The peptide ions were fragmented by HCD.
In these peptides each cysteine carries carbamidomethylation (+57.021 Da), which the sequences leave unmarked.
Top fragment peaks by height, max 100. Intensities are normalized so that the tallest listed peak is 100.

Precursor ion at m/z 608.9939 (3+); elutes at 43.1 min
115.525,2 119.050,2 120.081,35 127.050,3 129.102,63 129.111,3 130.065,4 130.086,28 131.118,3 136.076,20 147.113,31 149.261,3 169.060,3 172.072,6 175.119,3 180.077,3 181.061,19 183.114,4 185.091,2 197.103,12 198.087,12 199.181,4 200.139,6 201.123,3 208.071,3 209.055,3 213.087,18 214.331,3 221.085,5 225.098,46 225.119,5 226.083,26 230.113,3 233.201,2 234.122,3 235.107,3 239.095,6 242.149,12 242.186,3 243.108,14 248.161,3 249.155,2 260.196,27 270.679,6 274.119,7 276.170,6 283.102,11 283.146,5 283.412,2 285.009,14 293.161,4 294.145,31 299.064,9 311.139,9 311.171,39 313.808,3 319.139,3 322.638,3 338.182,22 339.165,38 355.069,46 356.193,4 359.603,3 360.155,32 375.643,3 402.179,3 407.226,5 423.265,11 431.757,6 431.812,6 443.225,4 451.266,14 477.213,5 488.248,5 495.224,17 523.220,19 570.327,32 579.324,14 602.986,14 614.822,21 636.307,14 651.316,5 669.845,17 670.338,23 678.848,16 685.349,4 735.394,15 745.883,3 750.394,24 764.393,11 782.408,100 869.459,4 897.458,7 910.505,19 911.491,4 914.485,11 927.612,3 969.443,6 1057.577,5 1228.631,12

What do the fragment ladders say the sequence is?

The precursor has m/z 608.9939 and charge 3+, which gives a neutral mass of 1823.960 Da.

y series, C-terminal residue first, counted from water plus a proton (19.018):
y1 147.113: +128.095 = K
y2 260.196: +113.083 = L/I
y3 423.265: +163.069 = Y
y4 570.327: +147.062 = F
y5 685.349: +115.022 = D
y6 782.408: +97.059 = P
y7 910.505: +128.097 = K
y8 1057.577: +147.072 = F
y10 1228.631: +171.054 = maybe G + N; order not shown
From the end of the y ladder to the whole peptide (MH+): 596.34 = residues not identified by this step

Starting from a proton (1.007), the b series reads from the N-terminus:
b2 243.108: +242.101 = maybe N + Q; order not shown
b3 356.193: +113.085 = L/I

The complement of y 1228.631 lies 241.15 from b 356.193: maybe L/I + Q; order not shown

Putting the steps together: (242.101 Da)L(241.15 Da)(171.054 Da)FKPDFYLK. This is not a full sequence. I and L are not distinguished.

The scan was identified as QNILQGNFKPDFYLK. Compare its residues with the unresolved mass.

242.101 Da is QN, whose residues add up to 242.102.
241.15 Da is LQ, whose residues add up to 241.143.
171.054 Da is GN, whose residues add up to 171.064.
Peptide mass: 1823.957 Da (calculated).

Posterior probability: 99%
Peak labels: y6+ at 782.408, y1-H2O+ at 129.102, b2-H2O+ at 225.098, b3-NH3+ at 339.165, immonium F at 120.081, int. PDF at 360.155, y4+ at 570.327, y1+ at 147.113, y1-NH3+ at 130.086, y2+ at 260.196, b2-NH3+ at 226.083, b7-H2O+ at 750.394, y11-NH3++ at 670.338, b3-H2O+ at 338.182, y10++ at 614.822, immonium Y at 136.076, y7+ at 910.505, int. PDFY at 523.220, int. PD at 213.087, y11-H2O++ at 669.845, y11++ at 678.848, y12++ at 735.394, b2+ at 243.108, b5-H2O+ at 579.324, prec-H2O+++ at 602.986, int. PDFYL at 636.307, b4-H2O+ at 451.266, int. LQ at 242.149, y10+ at 1228.631, y3+ at 423.265, y6-H2O+ at 764.393, int. FY at 311.139, b8-H2O+ at 897.458, int. FK at 276.170, int. GN at 172.072, int. FKPD at 488.248, int. FY-CO at 283.146, y8+ at 1057.577, b3+ at 356.193, y5+ at 685.349, int. GNF at 319.139, y2-H2O+ at 242.186, int. PD-CO at 185.091